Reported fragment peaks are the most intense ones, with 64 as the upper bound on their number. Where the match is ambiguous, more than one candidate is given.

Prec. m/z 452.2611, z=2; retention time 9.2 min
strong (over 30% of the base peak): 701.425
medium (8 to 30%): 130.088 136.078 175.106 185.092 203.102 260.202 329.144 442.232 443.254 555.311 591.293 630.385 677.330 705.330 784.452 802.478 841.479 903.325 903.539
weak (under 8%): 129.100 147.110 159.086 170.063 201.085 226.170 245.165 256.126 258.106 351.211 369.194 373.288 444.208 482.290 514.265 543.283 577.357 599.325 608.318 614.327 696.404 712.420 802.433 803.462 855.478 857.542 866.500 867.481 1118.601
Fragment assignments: y1-NH3+ (130.088); y1+ (147.110); a2+ (175.106); b2-H2O+ (185.092); b2+ (203.102); b3-H2O+ (256.126); internal-AEQ (329.144); y6++ (351.211); y3+ (373.288); internal-AEQL (442.232); precursor-H2O++ (443.254); y5+ (630.385); y6+ (701.425); y7-H2O+ (784.452); y7+ (802.478)
Suggested sequence: TTAEQLLK (firm)
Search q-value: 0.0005; Order not shown by the fragments: E4-Q5

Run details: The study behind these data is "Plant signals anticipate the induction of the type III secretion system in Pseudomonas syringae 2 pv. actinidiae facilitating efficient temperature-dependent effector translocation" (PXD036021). The sample under study is from Pseudomonas syringae. Secretome of Pseudomonas syringae pv. actinidiae biovar 3 was compared after 24 h in hrp-inducing minimal medium with or without kiwifruit or tomato leaf extract. The study asks how plant signals and temperature affect type III secretion and protein secretion. The sample: material: culture supernatant (secretome); medium: hrp-inducing minimal medium (HIM). The sample was digested using trypsin. Instrument for these spectra: TripleTOF 5600.